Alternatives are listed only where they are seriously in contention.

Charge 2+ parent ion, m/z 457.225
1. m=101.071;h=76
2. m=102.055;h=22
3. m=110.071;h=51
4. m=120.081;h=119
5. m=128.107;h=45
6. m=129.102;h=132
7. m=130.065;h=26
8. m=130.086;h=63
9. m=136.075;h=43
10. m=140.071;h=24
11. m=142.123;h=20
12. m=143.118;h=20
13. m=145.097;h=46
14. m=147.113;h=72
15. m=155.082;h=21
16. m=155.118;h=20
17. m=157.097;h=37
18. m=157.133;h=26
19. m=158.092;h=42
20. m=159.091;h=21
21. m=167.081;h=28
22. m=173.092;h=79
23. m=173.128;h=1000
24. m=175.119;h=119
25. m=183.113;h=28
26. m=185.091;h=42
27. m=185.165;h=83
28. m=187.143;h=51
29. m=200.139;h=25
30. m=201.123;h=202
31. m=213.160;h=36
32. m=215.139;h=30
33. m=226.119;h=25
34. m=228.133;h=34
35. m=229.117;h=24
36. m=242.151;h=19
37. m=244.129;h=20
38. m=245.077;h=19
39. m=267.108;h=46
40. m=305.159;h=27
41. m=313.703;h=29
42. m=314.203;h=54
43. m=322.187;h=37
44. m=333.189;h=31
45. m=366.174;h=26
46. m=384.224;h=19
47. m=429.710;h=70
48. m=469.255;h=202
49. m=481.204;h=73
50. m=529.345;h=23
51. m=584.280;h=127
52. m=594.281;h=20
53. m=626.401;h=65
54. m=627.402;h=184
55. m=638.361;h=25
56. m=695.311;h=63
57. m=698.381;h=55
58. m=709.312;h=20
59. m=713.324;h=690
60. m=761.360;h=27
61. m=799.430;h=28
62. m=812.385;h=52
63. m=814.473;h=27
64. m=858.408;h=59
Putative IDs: {"TVEDFFR": "99%"}
Chemical formula: C42H60N10O13
Calculated monoisotopic mass: 912.4341 Da
Intensity explained: 57%
Bond coverage: 6 of 6
Observed mass: 912.435 Da
Order not shown by the fragments: none
Fragment matches: 102.055 [Imm-E], 120.081 [Imm-F], 158.092 [y1-NH3], 173.128 [a2], 175.119 [y1], 183.113 [b2-H2O], 201.123 [b2], 229.117 [VE internal], 245.077 [ED internal], 305.159 [y2-NH3], 322.187 [y2], 469.255 [y3], 584.280 [y4], 695.311 [y5-H2O], 713.324 [y5], 812.385 [y6]

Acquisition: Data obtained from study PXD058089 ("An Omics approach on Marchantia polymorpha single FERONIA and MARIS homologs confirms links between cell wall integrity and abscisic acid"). Sample from Marchantia polymorpha. Sample details: run type: fraction series; material: thallus with rhizoids; pooled conditions: Tak-1, Tak-2, Mpfer-1, Mpmri-1; extract: strong cation exchange fractionation; fraction: SCX fraction 7. The digest was prepared with trypsin. These are HCD spectra acquired on Q Exactive Plus.